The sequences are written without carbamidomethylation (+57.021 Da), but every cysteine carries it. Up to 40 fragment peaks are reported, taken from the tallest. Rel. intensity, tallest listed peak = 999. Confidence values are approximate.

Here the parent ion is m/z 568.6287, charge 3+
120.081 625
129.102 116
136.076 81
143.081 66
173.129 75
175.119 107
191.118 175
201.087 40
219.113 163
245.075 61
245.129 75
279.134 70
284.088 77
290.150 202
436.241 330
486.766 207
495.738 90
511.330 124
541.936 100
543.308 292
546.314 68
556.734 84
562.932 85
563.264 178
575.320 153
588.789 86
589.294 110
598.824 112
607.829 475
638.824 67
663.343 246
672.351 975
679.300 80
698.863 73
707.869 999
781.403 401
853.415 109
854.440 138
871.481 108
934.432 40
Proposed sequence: AAFAEEITPVETGGRR
Certainty: 99%
Modifications: none
Formula: C73H118N22O25
Calculated monoisotopic mass: 1702.8638 Da
Mass error: +0.2 ppm
Explained intensity: 74%
Cleavages seen: 9 of 15
Residues the ladder does not order: P9-E11, T12-R15
Annotation:
* 120.08 = imm(F)
* 143.08 = b2
* 175.12 = y1
* 191.12 = internal AF-CO
* 201.09 = internal AE
* 219.11 = internal AF
* 290.15 = b3
* 436.24 = y8 2+
* 486.77 = y9 2+
* 543.31 = y10 2+
* 546.31 = y5
* 598.82 = y11-H2O 2+
* 607.83 = y11 2+
* 663.34 = y12-H2O 2+
* 672.35 = y12 2+
* 698.86 = y13-H2O 2+
* 707.87 = y13 2+
* 781.40 = y14 2+
* 871.48 = y8

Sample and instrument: Protease for the digest: trypsin. Spectra from Q Exactive, fragmentation method HCD.